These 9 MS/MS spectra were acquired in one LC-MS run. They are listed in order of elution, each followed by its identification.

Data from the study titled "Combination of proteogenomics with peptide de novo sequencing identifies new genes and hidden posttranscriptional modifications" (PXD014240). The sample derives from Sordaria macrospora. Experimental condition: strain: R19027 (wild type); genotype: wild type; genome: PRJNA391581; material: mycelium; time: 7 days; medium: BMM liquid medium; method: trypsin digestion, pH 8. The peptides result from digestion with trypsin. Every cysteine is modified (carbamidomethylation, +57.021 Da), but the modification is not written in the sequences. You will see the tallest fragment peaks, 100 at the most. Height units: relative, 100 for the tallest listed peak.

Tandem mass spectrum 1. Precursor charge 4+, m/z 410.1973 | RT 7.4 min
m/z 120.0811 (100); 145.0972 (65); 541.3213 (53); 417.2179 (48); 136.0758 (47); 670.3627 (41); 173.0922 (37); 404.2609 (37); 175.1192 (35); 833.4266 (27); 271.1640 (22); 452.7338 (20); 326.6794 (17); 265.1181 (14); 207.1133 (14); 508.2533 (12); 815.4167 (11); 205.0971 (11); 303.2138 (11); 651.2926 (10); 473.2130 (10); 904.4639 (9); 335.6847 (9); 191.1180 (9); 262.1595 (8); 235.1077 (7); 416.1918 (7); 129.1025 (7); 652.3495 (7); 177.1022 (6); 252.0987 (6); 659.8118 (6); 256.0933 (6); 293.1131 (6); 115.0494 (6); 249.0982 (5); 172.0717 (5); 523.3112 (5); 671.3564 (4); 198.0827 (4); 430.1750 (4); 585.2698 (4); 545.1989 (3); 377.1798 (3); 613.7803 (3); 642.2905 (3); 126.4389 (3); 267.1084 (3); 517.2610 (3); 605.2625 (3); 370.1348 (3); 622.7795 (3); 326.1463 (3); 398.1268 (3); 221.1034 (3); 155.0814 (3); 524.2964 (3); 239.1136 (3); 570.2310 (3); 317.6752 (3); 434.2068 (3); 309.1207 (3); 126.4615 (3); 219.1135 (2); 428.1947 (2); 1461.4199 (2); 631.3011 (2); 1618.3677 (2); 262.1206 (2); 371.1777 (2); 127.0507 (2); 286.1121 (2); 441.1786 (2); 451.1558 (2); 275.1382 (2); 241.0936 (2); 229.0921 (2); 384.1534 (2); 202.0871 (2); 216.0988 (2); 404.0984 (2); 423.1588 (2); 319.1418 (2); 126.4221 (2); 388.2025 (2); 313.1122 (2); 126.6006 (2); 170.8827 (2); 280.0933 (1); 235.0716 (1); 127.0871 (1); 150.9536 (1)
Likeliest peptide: TAFGGGNEAYEHTKR 99%
Mods: none | Protein match: Peptidase C14 caspase domain-containing protein (SMACR_00281, A0A8S9A945) | Residues: 365-379 | Measured neutral mass: 1636.760 Da
Fragment ions:
* 115.0494 = internal GG
* 120.0811 = immonium F
* 136.0758 = immonium Y
* 145.0972 = a2
* 155.0814 = b2-H2O
* 172.0717 = internal GN
* 173.0922 = b2
* 175.1192 = y1
* 177.1022 = internal FG-CO
* 191.1180 = internal AF-CO
* 205.0971 = internal FG
* 207.1133 = internal AY-CO
* 219.1135 = internal AF
* 221.1034 = internal HT-H2O
* 229.0921 = internal GGN
* 235.1077 = internal AY
* 239.1136 = internal HT
* 249.0982 = internal EH-H2O
* 262.1206 = internal FGG
* 262.1595 = y4-H2O^2
* 265.1181 = internal YE-CO
* 267.1084 = internal EH
* 271.1640 = y4^2
* 286.1121 = internal GGGN
* 293.1131 = internal YE
* 303.2138 = y2
* 319.1418 = internal FGGG
* 326.6794 = y5-H2O^2
* 335.6847 = y5^2
* 377.1798 = b4
* 404.2609 = y3
* 416.1918 = b5-H2O
* 417.2179 = y6^2
* 430.1750 = internal YEH
* 434.2068 = b5
* 452.7338 = y7^2
* 473.2130 = b6-H2O
* 508.2533 = y8-H2O^2
* 517.2610 = y8^2
* 523.3112 = y4-H2O
* 524.2964 = y4-NH3
* 541.3213 = y4
* 605.2625 = b7
* 622.7795 = y11-NH3^2
* 631.3011 = y11^2
* 651.2926 = y12-NH3^2
* 652.3495 = y5-H2O
* 659.8118 = y12^2
* 670.3627 = y5
* 815.4167 = y6-H2O
* 833.4266 = y6
* 904.4639 = y7

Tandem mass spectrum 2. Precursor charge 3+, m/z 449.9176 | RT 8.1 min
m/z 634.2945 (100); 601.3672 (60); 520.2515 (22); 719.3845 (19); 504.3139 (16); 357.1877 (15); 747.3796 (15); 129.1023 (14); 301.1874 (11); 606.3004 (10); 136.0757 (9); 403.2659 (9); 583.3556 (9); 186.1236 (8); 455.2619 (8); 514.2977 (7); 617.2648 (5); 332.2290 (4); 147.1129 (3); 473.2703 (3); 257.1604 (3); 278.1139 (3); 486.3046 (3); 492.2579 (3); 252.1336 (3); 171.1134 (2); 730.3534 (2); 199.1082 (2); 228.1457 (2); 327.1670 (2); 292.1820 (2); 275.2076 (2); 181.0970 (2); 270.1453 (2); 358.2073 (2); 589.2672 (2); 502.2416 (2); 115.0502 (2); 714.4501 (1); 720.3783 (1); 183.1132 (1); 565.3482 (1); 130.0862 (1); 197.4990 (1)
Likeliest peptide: RAEYNLPTAGKK 99%
Mods: none | Protein match: Glutamate synthase [NADH] (SMACR_02431, A0A8S8ZNE8) | Residues: 1571-1582 | Measured neutral mass: 1346.731 Da
Fragment ions:
* 129.1023 = y1-H2O
* 130.0862 = y1-NH3
* 136.0757 = immonium Y
* 147.1129 = y1
* 171.1134 = internal PT-CO
* 181.0970 = internal PT-H2O
* 186.1236 = internal GK
* 199.1082 = internal PT
* 228.1457 = b2
* 252.1336 = internal PTA-H2O
* 257.1604 = internal AGK
* 270.1453 = internal PTA
* 275.2076 = y2
* 278.1139 = internal YN
* 292.1820 = y6-H2O^2
* 301.1874 = y6^2
* 327.1670 = internal PTAG
* 332.2290 = y3
* 357.1877 = b3
* 358.2073 = internal TAGK
* 403.2659 = y4
* 455.2619 = internal PTAGK
* 486.3046 = y5-H2O
* 492.2579 = a4
* 502.2416 = b4-H2O
* 504.3139 = y5
* 520.2515 = b4
* 583.3556 = y6-H2O
* 601.3672 = y6
* 606.3004 = a5
* 617.2648 = b5-NH3
* 634.2945 = b5
* 714.4501 = y7
* 719.3845 = a6
* 730.3534 = b6-NH3
* 747.3796 = b6

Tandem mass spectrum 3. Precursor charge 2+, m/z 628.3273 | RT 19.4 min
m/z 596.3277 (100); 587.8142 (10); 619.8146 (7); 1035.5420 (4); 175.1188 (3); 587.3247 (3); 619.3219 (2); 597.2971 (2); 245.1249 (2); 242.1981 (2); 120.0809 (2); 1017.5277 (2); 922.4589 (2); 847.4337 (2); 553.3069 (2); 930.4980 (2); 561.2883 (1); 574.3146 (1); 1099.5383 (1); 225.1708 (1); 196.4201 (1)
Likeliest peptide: RILM[Oxidation]ESTFSR 90%
Mods: oxidation on M4 | Protein match: cAMP-dependent protein kinase regulatory subunit (SMACR_03233, A0A8S9A2G6) | Residues: 239-248 | Measured neutral mass: 1254.640 Da
Fragment ions:
* 120.0809 = immonium F
* 175.1188 = y1
* 242.1981 = a2
* 245.1249 = y2-NH3
* 596.3277 = precursor-CH4SO^2
* 597.2971 = y5
* 619.3219 = precursor-H2O^2
* 619.8146 = precursor-NH3^2
* 847.4337 = b7
* 922.4589 = y8-CH4SO
* 930.4980 = b8-CH4SO
* 1035.5420 = y9-CH4SO
* 1099.5383 = y9

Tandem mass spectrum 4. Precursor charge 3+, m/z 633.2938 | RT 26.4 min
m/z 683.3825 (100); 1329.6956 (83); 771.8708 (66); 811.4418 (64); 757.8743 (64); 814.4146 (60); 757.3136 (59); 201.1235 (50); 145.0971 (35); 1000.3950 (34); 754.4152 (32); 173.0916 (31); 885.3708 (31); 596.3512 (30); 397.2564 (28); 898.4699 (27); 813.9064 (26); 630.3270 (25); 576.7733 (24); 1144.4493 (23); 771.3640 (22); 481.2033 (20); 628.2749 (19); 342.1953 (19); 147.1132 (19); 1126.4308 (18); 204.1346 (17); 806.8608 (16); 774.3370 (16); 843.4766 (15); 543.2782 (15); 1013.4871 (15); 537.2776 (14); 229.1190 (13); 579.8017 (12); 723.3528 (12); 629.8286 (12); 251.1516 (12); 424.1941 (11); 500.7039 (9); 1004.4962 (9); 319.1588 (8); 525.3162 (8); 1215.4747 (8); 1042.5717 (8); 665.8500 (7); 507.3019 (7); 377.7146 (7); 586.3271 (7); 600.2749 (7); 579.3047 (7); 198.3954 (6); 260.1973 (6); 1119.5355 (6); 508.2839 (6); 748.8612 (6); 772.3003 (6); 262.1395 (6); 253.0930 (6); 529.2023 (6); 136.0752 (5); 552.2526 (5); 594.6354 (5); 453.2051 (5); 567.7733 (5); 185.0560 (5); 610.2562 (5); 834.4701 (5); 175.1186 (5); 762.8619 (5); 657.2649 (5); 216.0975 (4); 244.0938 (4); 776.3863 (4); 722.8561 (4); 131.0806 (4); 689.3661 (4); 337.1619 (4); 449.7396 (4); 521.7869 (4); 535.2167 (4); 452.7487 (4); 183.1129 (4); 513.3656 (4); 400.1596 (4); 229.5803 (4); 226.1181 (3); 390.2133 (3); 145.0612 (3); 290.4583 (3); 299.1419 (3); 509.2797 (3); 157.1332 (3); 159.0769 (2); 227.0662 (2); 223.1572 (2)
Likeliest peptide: DLDHFEQDSGASAQHLK 99%
Mods: none | Protein match: SLY1 protein (SMACR_07829, A0A8S8ZNL5) | Residues: 366-382 | Measured neutral mass: 1896.860 Da
Fragment ions:
* 131.0806 = internal AS-CO
* 145.0612 = internal SG
* 147.1132 = y1
* 159.0769 = internal AS
* 201.1235 = a2
* 216.0975 = internal SGA
* 223.1572 = internal HL-CO
* 229.1190 = b2
* 244.0938 = internal QD
* 251.1516 = internal HL
* 253.0930 = internal DH
* 260.1973 = y2
* 337.1619 = internal AQH
* 342.1953 = y6^2
* 377.7146 = y7^2
* 397.2564 = y3
* 400.1596 = internal DHF
* 424.1941 = internal SAQH
* 449.7396 = y9^2
* 453.2051 = a4
* 481.2033 = b4
* 500.7039 = b8^2
* 507.3019 = y4-H2O
* 508.2839 = y4-NH3
* 525.3162 = y4
* 529.2023 = internal DHFE
* 535.2167 = b9-H2O^2
* 596.3512 = y5
* 600.2749 = a5
* 610.2562 = b5-H2O
* 628.2749 = b5
* 683.3825 = y6
* 754.4152 = y7
* 757.3136 = b6
* 811.4418 = y8
* 885.3708 = b7
* 898.4699 = y9
* 1000.3950 = b8
* 1013.4871 = y10
* 1126.4308 = b10-H2O
* 1144.4493 = b10
* 1215.4747 = b11

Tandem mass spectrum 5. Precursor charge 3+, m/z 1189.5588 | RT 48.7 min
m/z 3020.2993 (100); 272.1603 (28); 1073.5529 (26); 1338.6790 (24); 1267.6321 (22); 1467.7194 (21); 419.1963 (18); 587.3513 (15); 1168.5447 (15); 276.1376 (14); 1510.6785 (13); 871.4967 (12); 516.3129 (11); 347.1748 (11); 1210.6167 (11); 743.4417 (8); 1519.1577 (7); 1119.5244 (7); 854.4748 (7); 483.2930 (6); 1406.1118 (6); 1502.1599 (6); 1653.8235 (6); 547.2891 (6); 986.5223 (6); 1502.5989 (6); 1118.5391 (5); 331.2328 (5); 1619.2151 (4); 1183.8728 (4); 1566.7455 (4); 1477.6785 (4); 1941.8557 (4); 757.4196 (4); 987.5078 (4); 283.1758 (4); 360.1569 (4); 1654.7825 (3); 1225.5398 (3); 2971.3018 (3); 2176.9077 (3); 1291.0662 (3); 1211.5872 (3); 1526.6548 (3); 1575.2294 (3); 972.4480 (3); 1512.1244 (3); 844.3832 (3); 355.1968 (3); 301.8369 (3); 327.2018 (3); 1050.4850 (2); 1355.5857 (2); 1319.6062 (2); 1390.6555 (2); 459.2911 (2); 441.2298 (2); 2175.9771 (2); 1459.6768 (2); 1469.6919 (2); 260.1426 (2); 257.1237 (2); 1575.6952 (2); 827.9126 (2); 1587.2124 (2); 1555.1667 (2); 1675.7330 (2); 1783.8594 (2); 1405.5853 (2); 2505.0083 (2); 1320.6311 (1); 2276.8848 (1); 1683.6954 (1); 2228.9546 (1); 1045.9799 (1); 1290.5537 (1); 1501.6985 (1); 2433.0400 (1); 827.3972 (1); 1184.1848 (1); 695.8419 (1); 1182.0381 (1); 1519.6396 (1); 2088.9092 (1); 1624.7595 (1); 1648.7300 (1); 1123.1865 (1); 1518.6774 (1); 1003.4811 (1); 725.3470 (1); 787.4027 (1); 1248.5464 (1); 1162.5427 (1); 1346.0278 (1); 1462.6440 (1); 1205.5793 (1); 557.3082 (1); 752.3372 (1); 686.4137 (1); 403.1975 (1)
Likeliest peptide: SIAM[Oxidation]KPITEMSNASFCESVEAGHSDQGVAGQIAK 99%
Mods: oxidation on M4 | Protein match: 3'(2'),5'-bisphosphate nucleotidase (SMACR_00652, A0A8S8ZY43) | Residues: 297-330 | Measured neutral mass: 3565.655 Da
Fragment ions:
* 257.1237 = internal AGQ
* 272.1603 = b3
* 276.1376 = internal M[Oxidation]K
* 331.2328 = y3
* 347.1748 = internal AM[Oxidation]K
* 355.1968 = b4-CH4SO
* 419.1963 = b4
* 441.2298 = internal PITE
* 459.2911 = y4
* 483.2930 = b5-CH4SO
* 516.3129 = y5
* 547.2891 = b5
* 587.3513 = y6
* 686.4137 = y7
* 695.8419 = b13^2
* 725.3470 = y15-H2O^2
* 743.4417 = y8
* 757.4196 = b7
* 827.3972 = y17^2
* 854.4748 = y9-NH3
* 871.4967 = y9
* 986.5223 = y10
* 987.5078 = b9
* 1050.4850 = b19^2
* 1073.5529 = y11
* 1118.5391 = b10
* 1183.8728 = precursor-NH3^3
* 1205.5793 = b11
* 1210.6167 = y12
* 1267.6321 = y13
* 1290.5537 = y25^2
* 1291.0662 = b24^2
* 1338.6790 = y14
* 1390.6555 = b13
* 1459.6768 = b14-H2O
* 1467.7194 = y15
* 1477.6785 = b14
* 1501.6985 = y29-H2O^2
* 1502.1599 = y29-NH3^2
* 1510.6785 = y29^2
* 1624.7595 = b15
* 1653.8235 = y17
* 2228.9546 = b20

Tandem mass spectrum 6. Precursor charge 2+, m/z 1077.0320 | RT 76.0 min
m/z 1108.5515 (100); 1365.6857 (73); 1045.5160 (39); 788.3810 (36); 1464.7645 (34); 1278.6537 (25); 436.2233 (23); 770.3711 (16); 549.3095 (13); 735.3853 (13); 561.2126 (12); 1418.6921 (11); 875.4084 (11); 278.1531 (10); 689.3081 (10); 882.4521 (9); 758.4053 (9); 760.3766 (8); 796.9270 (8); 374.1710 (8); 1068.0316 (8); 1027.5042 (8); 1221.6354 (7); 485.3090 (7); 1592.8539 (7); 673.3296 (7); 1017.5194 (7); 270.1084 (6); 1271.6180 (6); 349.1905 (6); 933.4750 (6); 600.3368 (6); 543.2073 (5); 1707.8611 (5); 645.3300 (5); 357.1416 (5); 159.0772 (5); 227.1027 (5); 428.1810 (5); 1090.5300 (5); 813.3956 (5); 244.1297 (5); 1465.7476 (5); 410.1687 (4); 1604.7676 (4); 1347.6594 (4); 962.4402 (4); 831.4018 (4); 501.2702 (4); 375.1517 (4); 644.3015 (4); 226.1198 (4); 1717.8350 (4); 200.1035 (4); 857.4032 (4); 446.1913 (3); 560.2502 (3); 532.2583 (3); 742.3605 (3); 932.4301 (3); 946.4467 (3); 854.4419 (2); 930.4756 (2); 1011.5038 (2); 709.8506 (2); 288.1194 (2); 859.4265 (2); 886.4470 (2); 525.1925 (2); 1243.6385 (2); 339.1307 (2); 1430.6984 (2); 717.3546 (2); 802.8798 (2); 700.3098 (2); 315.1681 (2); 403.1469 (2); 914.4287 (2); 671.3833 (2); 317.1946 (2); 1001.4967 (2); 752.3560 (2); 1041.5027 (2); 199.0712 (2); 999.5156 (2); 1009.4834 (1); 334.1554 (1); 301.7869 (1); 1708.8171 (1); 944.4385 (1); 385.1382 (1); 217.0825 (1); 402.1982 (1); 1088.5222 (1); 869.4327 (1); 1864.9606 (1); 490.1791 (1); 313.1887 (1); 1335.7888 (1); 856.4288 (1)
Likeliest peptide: ASESADKVSGIPEFWLSAMK 99%
Mods: none | Protein match: Nucleosome assembly protein (SMACR_04506, A0A8S9A309) | Residues: 269-288 | Measured neutral mass: 2152.049 Da
Fragment ions:
* 159.0772 = b2
* 199.0712 = internal SE-H2O
* 217.0825 = internal SE
* 227.1027 = internal PE
* 244.1297 = internal DK
* 270.1084 = b3-H2O
* 278.1531 = y2
* 288.1194 = b3
* 315.1681 = internal ADK
* 334.1554 = internal FW
* 349.1905 = y3
* 357.1416 = b4-H2O
* 374.1710 = internal PEF
* 375.1517 = b4
* 402.1982 = internal SADK
* 403.1469 = internal ESAD
* 428.1810 = b5-H2O
* 436.2233 = y4
* 446.1913 = b5
* 543.2073 = b6-H2O
* 549.3095 = y5
* 560.2502 = internal PEFW
* 561.2126 = b6
* 673.3296 = internal PEFWL
* 689.3081 = b7
* 709.8506 = b14^2
* 735.3853 = y6
* 770.3711 = b8-H2O
* 788.3810 = b8
* 796.9270 = y14^2
* 802.8798 = b15^2
* 854.4419 = y15^2
* 857.4032 = b9-H2O
* 859.4265 = b16^2
* 875.4084 = b9
* 882.4521 = y7
* 914.4287 = b10-H2O
* 932.4301 = b10
* 933.4750 = y17^2
* 1011.5038 = y8
* 1017.5194 = a11
* 1027.5042 = b11-H2O
* 1041.5027 = y19^2
* 1045.5160 = b11
* 1068.0316 = precursor-H2O^2
* 1090.5300 = y9-H2O
* 1108.5515 = y9
* 1221.6354 = y10
* 1271.6180 = b13
* 1278.6537 = y11
* 1347.6594 = y12-H2O
* 1365.6857 = y12
* 1418.6921 = b14
* 1464.7645 = y13
* 1592.8539 = y14
* 1604.7676 = b15
* 1707.8611 = y15
* 1717.8350 = b16

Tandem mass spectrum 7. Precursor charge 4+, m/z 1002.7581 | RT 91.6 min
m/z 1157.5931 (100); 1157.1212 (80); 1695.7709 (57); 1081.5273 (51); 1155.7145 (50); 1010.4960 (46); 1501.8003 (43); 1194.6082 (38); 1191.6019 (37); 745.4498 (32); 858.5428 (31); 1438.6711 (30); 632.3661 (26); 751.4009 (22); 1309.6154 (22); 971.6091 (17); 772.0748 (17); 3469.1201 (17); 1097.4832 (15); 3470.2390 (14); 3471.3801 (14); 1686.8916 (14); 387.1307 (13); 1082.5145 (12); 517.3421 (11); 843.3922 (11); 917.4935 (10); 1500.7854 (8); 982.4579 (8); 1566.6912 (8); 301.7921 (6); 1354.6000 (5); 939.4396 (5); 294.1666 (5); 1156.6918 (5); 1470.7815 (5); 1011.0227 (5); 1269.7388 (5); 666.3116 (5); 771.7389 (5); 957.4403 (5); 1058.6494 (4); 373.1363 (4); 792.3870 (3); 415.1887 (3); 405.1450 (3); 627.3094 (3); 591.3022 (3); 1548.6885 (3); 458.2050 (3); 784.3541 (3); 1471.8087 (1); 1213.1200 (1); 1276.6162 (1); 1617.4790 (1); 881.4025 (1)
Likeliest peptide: VLESPHEFAALDEQEPPVWFTDNSNPSLILDTIKR 99%
Mods: none | Protein match: Alpha-mannosidase (SMACR_00353, A0A8S8ZHH8) | Residues: 966-1000 | Measured neutral mass: 4007.003 Da
Fragment ions:
* 517.3421 = y4
* 632.3661 = y5
* 745.4498 = y6
* 771.7389 = y20^3
* 792.3870 = b7
* 858.5428 = y7
* 917.4935 = y16^2
* 939.4396 = b8
* 971.6091 = y8
* 1010.4960 = b9
* 1058.6494 = y9
* 1081.5273 = b10
* 1155.7145 = y10
* 1157.1212 = y20^2
* 1194.6082 = b11
* 1213.1200 = y21-NH3^2
* 1269.7388 = y11
* 1309.6154 = b12
* 1438.6711 = b13
* 1566.6912 = b28-H2O^2
* 1686.8916 = y15
* 1695.7709 = b15

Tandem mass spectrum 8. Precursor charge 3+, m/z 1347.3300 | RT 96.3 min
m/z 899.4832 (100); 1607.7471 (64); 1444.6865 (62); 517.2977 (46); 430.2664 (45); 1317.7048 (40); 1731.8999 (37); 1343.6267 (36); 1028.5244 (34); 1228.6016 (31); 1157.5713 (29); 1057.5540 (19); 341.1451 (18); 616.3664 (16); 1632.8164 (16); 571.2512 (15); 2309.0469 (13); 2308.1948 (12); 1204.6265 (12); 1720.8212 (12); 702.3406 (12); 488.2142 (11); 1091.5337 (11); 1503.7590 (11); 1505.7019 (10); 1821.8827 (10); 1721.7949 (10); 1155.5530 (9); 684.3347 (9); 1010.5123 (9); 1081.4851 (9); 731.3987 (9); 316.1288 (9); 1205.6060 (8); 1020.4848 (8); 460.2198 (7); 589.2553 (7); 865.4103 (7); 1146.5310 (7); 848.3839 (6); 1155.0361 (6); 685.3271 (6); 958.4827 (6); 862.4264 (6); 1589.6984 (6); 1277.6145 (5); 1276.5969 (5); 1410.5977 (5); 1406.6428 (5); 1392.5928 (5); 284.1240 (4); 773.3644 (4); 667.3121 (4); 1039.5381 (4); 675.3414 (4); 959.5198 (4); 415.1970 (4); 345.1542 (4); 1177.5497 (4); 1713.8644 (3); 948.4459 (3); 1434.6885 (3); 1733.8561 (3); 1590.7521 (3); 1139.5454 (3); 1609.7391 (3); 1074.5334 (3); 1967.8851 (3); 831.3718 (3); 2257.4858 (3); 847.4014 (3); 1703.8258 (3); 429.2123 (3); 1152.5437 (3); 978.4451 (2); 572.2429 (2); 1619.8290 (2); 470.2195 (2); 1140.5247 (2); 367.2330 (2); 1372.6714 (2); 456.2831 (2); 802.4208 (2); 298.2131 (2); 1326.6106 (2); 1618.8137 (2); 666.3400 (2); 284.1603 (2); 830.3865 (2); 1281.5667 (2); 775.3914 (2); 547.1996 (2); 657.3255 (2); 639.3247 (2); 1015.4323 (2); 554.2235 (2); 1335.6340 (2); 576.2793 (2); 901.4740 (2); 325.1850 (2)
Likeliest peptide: LIASASDDGKVFIWEVPENFTLYTDAEEPADVSPVSK 99%
Mods: none | Protein match: Coronin (SMACR_02227, A0A8S8ZN49) | Residues: 96-132 | Measured neutral mass: 4038.968 Da
Fragment ions:
* 284.1240 = internal PAD
* 284.1603 = internal VSP
* 298.2131 = b3
* 316.1288 = internal WE
* 341.1451 = internal PEN
* 367.2330 = b4-H2O
* 415.1970 = internal WEV
* 429.2123 = internal IWE
* 430.2664 = y4
* 456.2831 = b5
* 488.2142 = internal PENF
* 517.2977 = y5
* 576.2793 = internal FIWE
* 616.3664 = y6
* 702.3406 = internal PENFTL
* 731.3987 = y7
* 773.3644 = b8
* 802.4208 = y8
* 830.3865 = b9
* 899.4832 = y9
* 958.4827 = b10
* 1010.5123 = y10-H2O
* 1028.5244 = y10
* 1039.5381 = b11-H2O
* 1057.5540 = b11
* 1139.5454 = y11-H2O
* 1140.5247 = y11-NH3
* 1146.5310 = y21-NH3^2
* 1155.0361 = y21^2
* 1157.5713 = y11
* 1204.6265 = b12
* 1228.6016 = y12
* 1317.7048 = b13
* 1326.6106 = y13-NH3
* 1343.6267 = y13
* 1444.6865 = y14
* 1503.7590 = b14
* 1607.7471 = y15
* 1632.8164 = b15
* 1703.8258 = y16-NH3
* 1713.8644 = b16-H2O
* 1720.8212 = y16
* 1731.8999 = b16
* 1821.8827 = y17
* 2309.0469 = y21

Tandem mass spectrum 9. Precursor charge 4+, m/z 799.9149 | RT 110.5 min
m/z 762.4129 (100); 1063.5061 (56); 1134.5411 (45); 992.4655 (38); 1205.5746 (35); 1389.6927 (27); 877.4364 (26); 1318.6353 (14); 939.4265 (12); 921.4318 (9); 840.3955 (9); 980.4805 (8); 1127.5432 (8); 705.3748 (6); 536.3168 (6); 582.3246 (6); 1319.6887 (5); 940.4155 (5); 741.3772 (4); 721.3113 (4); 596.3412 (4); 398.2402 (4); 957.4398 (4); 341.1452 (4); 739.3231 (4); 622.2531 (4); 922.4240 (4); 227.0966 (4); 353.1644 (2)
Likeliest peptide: ESPENTVTVVAVGPLTNVALAAADDPETFLR 90%
Mods: none | Protein match: Inosine/uridine-preferring nucleoside hydrolase domain-containing protein (SMACR_02814, A0A8S8ZXS2) | Residues: 167-197 | Measured neutral mass: 3195.630 Da
Fragment ions:
* 341.1452 = internal PEN
* 398.2402 = internal NVAL
* 536.3168 = y4
* 596.3412 = internal PLTNVA
* 739.3231 = b7-H2O
* 762.4129 = y6
* 877.4364 = y7
* 939.4265 = b9-H2O
* 940.4155 = b9-NH3
* 957.4398 = b9
* 992.4655 = y8
* 1063.5061 = y9
* 1127.5432 = b11
* 1134.5411 = y10
* 1205.5746 = y11
* 1389.6927 = y13